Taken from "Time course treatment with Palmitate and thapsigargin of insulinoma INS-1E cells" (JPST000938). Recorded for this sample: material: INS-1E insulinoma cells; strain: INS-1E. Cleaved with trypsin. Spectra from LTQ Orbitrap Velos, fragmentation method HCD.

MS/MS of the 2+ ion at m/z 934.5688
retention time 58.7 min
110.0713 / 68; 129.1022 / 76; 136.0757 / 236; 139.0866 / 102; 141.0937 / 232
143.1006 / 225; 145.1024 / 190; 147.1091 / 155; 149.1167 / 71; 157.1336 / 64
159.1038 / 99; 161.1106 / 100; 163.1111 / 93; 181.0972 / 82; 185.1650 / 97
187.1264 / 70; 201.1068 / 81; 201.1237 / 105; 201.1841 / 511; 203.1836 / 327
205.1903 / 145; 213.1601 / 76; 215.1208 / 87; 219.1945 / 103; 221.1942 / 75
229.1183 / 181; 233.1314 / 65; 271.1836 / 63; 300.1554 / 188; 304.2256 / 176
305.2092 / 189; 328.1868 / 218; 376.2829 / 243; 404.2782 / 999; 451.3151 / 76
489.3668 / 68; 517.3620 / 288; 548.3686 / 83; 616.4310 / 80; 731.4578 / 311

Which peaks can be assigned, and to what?
136.0757 is immonium Y | 300.1554 is internal DLA | 305.2092 is intact tag | 328.1868 is internal LVD | 376.2829 is a1+ | 404.2782 is b1+ | 451.3151 is y1+ | 489.3668 is a2+ | 517.3620 is b2+ | 548.3686 is y2+ | 616.4310 is b3+ | 731.4578 is b4+

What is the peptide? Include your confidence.
  [+304.2054]-VLVDLAIYEPK[+304.2054]	confident

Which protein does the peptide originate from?
Large ribosomal subunit protein bL20m (Mrpl20, A6IUS6, Rattus norvegicus), residues 101 to 111.